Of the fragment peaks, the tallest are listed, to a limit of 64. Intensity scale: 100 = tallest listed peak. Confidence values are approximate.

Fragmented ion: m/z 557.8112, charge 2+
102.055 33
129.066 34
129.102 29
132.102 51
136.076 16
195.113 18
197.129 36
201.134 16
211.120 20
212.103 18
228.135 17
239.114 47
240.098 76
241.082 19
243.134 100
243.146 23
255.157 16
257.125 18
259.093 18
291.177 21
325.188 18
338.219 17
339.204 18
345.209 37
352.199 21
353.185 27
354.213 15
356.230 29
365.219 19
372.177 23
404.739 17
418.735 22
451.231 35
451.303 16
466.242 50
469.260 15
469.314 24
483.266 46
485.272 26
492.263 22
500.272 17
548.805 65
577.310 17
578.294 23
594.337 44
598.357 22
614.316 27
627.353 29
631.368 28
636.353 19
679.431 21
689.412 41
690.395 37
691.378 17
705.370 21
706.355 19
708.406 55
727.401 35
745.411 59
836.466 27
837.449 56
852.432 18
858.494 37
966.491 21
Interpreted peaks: 132.102 y1 +L | 631.368 y5 | 745.411 y6 +N | 858.494 y7 +I | 257.125 b2 +QQ | 492.263 b8++ | 243.134 y2-H2O | 372.177 y3-H2O | 727.401 y6-H2O | 485.272 y8-NH3++ | 239.114 b2-H2O | 240.098 b2-NH3 | 352.199 b3-H2O | 353.185 b3-NH3 | 466.242 b4-H2O | 594.337 b5-H2O | 708.406 b6-NH3 | 354.213 b6-H2O++ | 836.466 b7-H2O | 837.449 b7-NH3 | 418.735 b7-H2O++ | 966.491 b8-NH3 | 548.805 parent-H2O++ | 228.135 internal IN | 241.082 internal EE-H2O | 243.146 internal NK | 259.093 internal EE | 356.230 internal INK | 469.314 internal INKL | 500.272 internal KLEE | 102.055 Imm-E
Best candidate: QQINKLEEL - very strong, 99%
Elemental formula: C48H83N13O17
Cleavages seen: 4 of 8
Protein: Regulator of nonsense transcripts 1 (UPF1, Q92900)
Taxon: Homo sapiens

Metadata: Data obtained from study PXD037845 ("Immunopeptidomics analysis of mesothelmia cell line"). The sample was taken from Homo sapiens. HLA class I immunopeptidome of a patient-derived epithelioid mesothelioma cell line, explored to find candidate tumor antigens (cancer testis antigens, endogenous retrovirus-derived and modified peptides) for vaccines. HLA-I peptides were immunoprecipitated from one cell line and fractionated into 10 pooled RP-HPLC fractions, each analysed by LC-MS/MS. The experiment did not involve protease digestion of the sample. Source instrument: Orbitrap Fusion.